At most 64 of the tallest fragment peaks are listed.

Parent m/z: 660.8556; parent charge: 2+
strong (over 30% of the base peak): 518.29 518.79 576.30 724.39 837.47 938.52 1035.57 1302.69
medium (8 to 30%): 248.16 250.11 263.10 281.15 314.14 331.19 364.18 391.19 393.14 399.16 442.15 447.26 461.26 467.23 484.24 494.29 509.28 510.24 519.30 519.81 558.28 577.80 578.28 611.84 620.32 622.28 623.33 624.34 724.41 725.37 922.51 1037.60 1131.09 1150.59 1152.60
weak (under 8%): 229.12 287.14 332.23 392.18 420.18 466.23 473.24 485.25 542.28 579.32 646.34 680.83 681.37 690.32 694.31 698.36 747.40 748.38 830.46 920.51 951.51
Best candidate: GIDPTITEYALK, probability 0.99
Modified residues: none; Formula: C60H97N13O20; Error: -0.5 ppm; Intensity explained: 49%; Backbone bonds with an ion: 7 of 11; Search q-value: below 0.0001; Source protein: Phenylalanine--tRNA ligase beta subunit (pheT, A0A1M5SIL1); Position in protein: 376-387; Species: Flavobacterium johnsoniae; Order not shown by the fragments: G1-I2, Y9-K12
Interpreted peaks:
229.12	internal-ID
466.23	b5-H2O
484.24	b5
494.29	y4
509.28	y9-H2O 2+
518.29	y9 2+
518.79	y9 2+ iso1
542.28	internal-PTITE
579.32	b6-H2O
623.33	y5
698.36	b7
724.39	y6
837.47	y7
920.51	y8-H2O
938.52	y8
1035.57	y9
1150.59	y10

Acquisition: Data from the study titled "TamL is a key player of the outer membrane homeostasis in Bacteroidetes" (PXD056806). Sampled organism(s): Flavobacterium johnsoniae. Recorded for this sample: medium: CYE medium. Enzymatic digestion was performed using trypsin. MS/MS acquired on timsTOF Pro.